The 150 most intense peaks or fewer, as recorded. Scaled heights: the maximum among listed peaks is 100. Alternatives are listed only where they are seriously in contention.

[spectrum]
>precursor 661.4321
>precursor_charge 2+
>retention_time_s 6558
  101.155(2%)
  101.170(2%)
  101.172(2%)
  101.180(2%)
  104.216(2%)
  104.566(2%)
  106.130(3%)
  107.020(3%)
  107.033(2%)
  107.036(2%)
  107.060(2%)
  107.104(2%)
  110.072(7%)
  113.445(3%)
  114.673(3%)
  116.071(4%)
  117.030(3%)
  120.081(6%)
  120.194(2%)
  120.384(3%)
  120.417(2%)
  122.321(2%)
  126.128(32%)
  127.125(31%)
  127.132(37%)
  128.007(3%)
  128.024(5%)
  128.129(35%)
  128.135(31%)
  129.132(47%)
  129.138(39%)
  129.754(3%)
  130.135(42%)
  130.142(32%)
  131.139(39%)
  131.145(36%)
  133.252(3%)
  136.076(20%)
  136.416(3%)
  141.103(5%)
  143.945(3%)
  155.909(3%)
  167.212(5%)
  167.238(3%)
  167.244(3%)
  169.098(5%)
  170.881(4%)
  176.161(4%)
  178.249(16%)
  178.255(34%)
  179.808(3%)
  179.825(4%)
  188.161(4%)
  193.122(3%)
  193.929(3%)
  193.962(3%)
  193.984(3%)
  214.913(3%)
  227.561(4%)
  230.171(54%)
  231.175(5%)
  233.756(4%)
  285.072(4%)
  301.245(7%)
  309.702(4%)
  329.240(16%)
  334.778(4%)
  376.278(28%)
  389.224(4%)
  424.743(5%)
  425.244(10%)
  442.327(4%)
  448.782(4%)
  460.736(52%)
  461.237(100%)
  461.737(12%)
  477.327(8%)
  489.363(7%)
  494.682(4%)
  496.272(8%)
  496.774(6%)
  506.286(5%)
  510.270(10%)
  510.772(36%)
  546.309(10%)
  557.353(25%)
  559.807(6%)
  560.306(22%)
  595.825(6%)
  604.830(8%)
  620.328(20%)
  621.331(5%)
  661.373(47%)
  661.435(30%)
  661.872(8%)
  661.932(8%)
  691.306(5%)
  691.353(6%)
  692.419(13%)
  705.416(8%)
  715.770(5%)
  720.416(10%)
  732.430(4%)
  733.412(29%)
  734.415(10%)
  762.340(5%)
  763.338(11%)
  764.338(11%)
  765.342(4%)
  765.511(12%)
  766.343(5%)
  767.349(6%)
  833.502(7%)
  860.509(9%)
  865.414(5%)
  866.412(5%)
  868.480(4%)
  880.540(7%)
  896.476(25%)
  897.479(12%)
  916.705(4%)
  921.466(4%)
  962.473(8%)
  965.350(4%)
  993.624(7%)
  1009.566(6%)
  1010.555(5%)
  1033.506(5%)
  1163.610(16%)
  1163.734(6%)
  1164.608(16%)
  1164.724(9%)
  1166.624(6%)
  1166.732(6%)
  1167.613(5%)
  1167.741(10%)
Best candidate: [TMT6plex]-VIDYLLK[TMT6plex]
Confidence: almost certain
Elemental formula: C58[13C]8H110N10[15N]2O15
Calculated monoisotopic mass: 1320.8423 Da
Intensity explained: 43%
Backbone bonds with an ion: 6 of 6
Source protein: RQC domain-containing protein (Dhaf_3918, B8FSE5)
Protein's organism: Desulfitobacterium hafniense
Neutral mass: 1320.850 Da
Residues the ladder does not order: none
Annotation: 126.128 = reporter; 127.125 = reporter; 127.132 = reporter; 128.129 = reporter; 128.135 = reporter; 129.132 = reporter; 129.138 = reporter; 130.135 = reporter; 130.142 = reporter; 131.139 = reporter; 131.145 = reporter; 136.076 = Y immonium; 230.171 = tag ion; 231.175 = tag ion isotope; 301.245 = a1; 329.240 = b1; 376.278 = y1; 442.327 = b2; 489.363 = y2; 557.353 = b3; 661.435 = precursor(2+); 661.932 = precursor(2+) isotope; 692.419 = a4; 720.416 = b4; 765.511 = y4; 833.502 = b5; 880.540 = y5; 993.624 = y6

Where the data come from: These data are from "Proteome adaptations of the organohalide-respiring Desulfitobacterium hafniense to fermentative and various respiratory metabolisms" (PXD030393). Organism of origin: Desulfitobacterium hafniense DCB-2. The sample was digested using trypsin. For these measurements the instrument was Orbitrap Fusion Lumos and fragmentation was done by HCD.